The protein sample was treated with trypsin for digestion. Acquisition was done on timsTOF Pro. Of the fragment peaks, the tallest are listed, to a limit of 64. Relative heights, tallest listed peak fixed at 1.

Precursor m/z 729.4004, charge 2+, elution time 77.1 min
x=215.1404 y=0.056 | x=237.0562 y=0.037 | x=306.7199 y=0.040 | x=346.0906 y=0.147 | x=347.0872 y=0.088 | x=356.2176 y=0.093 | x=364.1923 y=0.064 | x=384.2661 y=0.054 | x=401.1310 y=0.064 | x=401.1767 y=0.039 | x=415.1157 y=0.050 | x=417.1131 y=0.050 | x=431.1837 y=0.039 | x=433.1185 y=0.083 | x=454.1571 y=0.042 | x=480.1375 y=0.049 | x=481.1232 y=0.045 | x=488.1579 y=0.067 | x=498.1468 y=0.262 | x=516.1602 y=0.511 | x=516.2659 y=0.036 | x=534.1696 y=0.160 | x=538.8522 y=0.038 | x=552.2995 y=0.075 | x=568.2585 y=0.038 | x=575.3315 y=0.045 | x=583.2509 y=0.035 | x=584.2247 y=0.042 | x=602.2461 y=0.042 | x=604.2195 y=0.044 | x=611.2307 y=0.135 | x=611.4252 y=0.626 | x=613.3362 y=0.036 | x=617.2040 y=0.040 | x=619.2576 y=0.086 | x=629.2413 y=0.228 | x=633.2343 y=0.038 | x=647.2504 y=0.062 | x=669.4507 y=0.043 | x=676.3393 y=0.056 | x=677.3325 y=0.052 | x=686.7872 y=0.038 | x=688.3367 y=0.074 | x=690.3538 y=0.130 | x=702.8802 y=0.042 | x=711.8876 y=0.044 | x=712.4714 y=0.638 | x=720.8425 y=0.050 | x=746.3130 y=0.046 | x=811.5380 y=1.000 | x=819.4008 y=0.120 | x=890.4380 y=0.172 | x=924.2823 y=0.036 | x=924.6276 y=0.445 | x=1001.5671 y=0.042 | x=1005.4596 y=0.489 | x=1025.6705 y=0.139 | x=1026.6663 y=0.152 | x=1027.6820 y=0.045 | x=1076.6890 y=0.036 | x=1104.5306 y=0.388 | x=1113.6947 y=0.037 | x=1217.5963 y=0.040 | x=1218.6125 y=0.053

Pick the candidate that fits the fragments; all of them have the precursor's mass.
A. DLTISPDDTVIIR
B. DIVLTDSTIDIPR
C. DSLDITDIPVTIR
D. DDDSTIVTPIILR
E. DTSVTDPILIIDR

D
Match counts for b and y ions: 0 for A, 0 for B, 1 for C, 10 for D and 1 for E.

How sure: 99%
Assignments: int(TI) 215.14; b(3)+ 346.09; y(3)-NH3+ 384.27; b(4)-H2O+ 415.12; b(4)+ 433.12; b(5)-H2O+ 516.16; b(5)+ 534.17; y(5)+ 611.43; a(6)+ 619.26; b(6)-H2O+ 629.24; b(6)+ 647.25; y(6)+ 712.47; b(7)+ 746.31; y(7)+ 811.54; y(8)+ 924.63; y(9)+ 1025.67; y(9)+ M+1 1026.67